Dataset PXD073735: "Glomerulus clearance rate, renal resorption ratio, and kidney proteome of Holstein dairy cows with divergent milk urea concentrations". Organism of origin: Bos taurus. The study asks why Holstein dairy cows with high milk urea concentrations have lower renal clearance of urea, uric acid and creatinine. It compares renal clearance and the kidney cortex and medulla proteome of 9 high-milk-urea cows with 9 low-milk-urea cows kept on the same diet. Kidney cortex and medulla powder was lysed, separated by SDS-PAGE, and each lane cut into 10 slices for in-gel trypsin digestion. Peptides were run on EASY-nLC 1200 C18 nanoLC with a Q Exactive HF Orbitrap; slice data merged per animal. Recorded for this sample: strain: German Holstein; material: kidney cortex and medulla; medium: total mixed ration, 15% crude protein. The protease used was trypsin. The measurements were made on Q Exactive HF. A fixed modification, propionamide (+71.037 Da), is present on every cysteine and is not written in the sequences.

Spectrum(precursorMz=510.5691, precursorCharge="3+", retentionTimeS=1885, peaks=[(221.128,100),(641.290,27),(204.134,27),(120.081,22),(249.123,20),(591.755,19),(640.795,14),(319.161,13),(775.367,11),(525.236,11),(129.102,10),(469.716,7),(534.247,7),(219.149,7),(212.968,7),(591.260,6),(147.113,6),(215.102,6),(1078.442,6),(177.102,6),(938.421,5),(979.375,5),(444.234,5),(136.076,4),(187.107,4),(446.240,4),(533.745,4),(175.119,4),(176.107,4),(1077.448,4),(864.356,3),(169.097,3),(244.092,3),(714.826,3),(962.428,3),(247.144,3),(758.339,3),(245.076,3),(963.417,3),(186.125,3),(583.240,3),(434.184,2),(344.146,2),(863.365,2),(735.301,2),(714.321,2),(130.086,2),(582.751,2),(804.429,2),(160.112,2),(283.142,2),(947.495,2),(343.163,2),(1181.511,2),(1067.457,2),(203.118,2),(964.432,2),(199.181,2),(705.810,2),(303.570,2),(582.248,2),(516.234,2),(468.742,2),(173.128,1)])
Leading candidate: TFVDQYGQRDDGK via the M+1 peak, 60% or TFVDQ(deam)YGQRDDGK, 30%
The 1 Da shift has two readings: isotope or deamidation.
From protein: Calbindin (CALB1, P04467)
Position in protein: 60-72
Neutral mass: 1528.685 Da (M+1 peak)
Explained peaks (top candidate):
* 147.113 = y1 +K
* 204.134 = y2 +G
* 319.161 = y3 +D
* 434.184 = y4 +D
* 775.367 = y7 +GQR
* 938.421 = y8 +Y
* 469.716 = y8^2
* 533.745 = y9^2 +Q
* 1181.511 = y10 +D
* 591.260 = y10^2
* 640.795 = y11^2 +V
* 714.321 = y12^2 +F
* 249.123 = b2 +TF
* 129.102 = y1-18
* 130.086 = y1-17
* 186.125 = y2-18
* 187.107 = y2-17
* 758.339 = y7-17
* 525.236 = y9-17^2
* 582.248 = y10-18^2
* 582.751 = y10-17^2
* 705.810 = y12-17^2
* 221.128 = a2
* 215.102 = int VD
* 219.149 = int FV-28
* 244.092 = int DQ
* 247.144 = int FV
* 343.163 = int VDQ
* 120.081 = imm(F)
* 136.076 = imm(Y)
* 534.247 = y9^2 isotope
* 714.826 = y12^2 isotope